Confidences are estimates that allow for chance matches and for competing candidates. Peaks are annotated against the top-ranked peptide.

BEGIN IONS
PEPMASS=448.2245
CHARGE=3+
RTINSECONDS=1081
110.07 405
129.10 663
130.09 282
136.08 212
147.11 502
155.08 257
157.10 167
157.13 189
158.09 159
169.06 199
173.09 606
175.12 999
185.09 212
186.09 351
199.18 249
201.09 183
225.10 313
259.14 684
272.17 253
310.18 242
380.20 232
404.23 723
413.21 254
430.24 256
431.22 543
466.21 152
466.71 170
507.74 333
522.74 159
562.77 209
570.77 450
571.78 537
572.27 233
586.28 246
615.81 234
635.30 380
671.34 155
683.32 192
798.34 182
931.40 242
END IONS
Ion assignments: 147.11: y1, 931.40: y9, 466.21: y9++, 186.09: b2, 129.10: y1-H2O, 130.09: y1-NH3, 173.09: y4-NH3++, 570.77: y11-NH3++, 169.06: b2-NH3, 158.09: a2, 110.07: imm. H, 466.71: y9++ iso1
Call: GQLLSEESHSAGK
Probability correct: 90%
Mods: none; Theoretical neutral mass: 1341.6525 Da; Precursor mass error: -0.6 ppm; From protein: Nesprin-1 (Syne1, Q6ZWR6); Position in protein: 2579-2591; Species: Mus musculus; Precursor neutral mass: 1341.652 Da; Stretches of unproven order: G1-Q2, S5-G12

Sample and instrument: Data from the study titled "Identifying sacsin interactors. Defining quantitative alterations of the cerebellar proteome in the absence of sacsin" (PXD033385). The study covers Homo sapiens and Mus musculus. The study asks what sacsin, the protein lost in the neurodegenerative ataxia ARSACS, does in neurons. Endogenous sacsin was immunoprecipitated from SH-SY5Y cells differentiated into neurons, with SACS knockout cells as the negative control, to find its interactors. Label-free proteomics compared cerebella of 5-month-old Sacs knockout and wild-type mice (3 each, each injected twice). Sample conditions: strain: C57BL/6; material: cerebellum; genotype: wild type; extract: whole tissue lysate (8 M urea); method: Orbitrap Exploris 480. The digesting enzyme was trypsin. The spectra were recorded with HCD fragmentation.